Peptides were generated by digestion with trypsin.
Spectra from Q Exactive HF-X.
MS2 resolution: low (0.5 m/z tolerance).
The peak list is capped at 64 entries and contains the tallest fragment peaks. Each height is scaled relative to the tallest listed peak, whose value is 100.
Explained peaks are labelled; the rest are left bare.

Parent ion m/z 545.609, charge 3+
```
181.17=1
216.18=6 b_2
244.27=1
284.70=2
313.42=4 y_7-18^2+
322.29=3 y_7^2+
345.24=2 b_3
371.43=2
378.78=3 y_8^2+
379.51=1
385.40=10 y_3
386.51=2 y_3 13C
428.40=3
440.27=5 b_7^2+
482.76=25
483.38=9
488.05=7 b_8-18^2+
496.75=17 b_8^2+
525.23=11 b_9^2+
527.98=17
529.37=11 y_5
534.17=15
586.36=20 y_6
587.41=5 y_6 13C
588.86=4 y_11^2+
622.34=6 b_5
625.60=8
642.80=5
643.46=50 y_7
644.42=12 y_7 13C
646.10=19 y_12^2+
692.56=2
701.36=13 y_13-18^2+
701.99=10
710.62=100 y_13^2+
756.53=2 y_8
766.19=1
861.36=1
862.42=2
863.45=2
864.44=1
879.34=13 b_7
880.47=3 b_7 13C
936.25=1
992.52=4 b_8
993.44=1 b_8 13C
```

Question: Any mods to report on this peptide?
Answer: No modifications to list.

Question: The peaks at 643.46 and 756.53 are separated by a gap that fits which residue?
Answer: That is a gap of 113.07, so it matches leucine or isoleucine (L/I) (residue mass 113.08).

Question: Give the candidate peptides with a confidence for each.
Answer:
  SQENYKEIGGGSPLR (confidence 0.99)

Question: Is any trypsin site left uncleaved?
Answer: 1 altogether: after K6.

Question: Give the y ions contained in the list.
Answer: y3, y5, y6, y7, y8, y11, y12 and y13.

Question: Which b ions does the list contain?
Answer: b2, b3, b5, b7, b8 and b9.